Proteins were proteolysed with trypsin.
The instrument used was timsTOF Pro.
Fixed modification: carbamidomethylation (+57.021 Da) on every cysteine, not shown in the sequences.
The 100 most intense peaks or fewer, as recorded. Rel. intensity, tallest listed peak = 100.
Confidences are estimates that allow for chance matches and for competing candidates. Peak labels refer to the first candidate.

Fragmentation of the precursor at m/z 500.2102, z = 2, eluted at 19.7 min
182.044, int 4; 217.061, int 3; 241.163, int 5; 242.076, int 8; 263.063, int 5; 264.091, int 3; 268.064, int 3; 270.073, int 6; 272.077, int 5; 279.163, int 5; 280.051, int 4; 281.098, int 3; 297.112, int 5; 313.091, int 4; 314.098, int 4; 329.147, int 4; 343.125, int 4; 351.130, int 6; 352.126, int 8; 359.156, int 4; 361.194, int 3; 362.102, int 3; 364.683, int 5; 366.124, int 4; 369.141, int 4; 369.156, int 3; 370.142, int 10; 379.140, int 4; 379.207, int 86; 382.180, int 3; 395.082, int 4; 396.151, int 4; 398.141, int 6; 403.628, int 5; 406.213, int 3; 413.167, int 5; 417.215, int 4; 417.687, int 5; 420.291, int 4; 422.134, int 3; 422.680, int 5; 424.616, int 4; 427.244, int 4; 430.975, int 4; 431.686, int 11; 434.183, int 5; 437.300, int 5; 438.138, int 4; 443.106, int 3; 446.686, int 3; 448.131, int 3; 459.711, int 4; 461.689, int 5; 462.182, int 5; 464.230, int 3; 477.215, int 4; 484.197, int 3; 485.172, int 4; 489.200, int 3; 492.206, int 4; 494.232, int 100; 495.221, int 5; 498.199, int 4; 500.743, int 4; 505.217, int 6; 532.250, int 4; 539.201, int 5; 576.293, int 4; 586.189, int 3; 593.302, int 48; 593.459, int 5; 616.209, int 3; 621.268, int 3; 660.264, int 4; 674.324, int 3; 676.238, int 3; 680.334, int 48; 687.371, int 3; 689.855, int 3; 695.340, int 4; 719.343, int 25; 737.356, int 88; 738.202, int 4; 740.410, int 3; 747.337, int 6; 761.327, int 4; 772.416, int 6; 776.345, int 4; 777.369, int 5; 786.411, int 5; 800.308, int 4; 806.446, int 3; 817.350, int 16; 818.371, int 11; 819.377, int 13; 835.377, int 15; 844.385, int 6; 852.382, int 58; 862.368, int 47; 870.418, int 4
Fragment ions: [(379.207, "y3"), (494.232, "y4"), (593.302, "y5"), (680.334, "y6"), (737.356, "y7"), (852.382, "y8"), (361.194, "y3-H2O"), (719.343, "y7-H2O"), (417.687, "y8-H2O++"), (343.125, "b4-CH4SO"), (359.156, "int(DGSV)")]
Candidate: M[Oxidation]DGSVDFGR
Confidence: 99%
PTMs: oxidation on M1; Formula: C40H62N12O16S; Calculated monoisotopic mass: 998.4127 Da; Bonds covered: 6 of 8; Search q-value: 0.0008; Measured neutral mass: 998.406 Da